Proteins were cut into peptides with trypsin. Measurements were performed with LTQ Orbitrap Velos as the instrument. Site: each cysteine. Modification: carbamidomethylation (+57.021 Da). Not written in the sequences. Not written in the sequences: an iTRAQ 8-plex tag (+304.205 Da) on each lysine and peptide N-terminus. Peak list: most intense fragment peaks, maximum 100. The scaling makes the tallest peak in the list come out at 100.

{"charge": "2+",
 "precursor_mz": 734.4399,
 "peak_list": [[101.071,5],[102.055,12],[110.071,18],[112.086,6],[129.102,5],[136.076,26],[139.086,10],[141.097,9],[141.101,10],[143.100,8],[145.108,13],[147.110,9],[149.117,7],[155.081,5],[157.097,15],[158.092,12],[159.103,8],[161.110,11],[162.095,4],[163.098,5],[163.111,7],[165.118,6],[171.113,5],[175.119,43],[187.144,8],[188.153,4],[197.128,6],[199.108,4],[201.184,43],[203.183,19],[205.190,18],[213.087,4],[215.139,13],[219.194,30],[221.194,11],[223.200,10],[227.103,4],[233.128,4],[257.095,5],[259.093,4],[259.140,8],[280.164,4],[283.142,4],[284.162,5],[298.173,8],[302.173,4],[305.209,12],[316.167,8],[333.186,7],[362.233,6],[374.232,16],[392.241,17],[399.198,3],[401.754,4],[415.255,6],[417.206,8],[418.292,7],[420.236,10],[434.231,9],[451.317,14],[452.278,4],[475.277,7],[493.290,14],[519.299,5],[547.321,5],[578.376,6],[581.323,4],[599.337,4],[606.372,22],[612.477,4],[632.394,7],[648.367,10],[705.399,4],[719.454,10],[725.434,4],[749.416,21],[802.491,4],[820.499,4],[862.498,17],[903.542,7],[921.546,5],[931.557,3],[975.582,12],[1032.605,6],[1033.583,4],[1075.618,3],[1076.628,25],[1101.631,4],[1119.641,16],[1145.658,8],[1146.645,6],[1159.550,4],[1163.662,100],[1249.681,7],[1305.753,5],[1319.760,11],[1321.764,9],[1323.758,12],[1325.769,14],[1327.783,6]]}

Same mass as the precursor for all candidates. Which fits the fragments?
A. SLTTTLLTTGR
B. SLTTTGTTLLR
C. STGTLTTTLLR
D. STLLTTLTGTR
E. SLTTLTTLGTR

Final answer: D, STLLTTLTGTR. Ion types: b and y; matched: 9 for A, 5 for B, 5 for C, 15 for D and 10 for E.

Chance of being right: 99%
Peaks accounted for:
y1: 175.119
y3: 333.186
y4: 434.231
y5: 547.321
y6: 648.367
y7: 749.416
y8: 862.498
y9: 975.582
y10: 1076.628
b1: 392.241
b2: 493.290
b3: 606.372
b4: 719.454
b5: 820.499
b6: 921.546
y1-NH3: 158.092
y2-NH3: 259.140
y3-NH3: 316.167
y4-NH3: 417.206
b2-H2O: 475.277
b5-H2O: 802.491
b6-H2O: 903.542
a3: 578.376
parent-H2O²⁺: 725.434
Imm-R-NH3: 112.086
tag ion: 305.209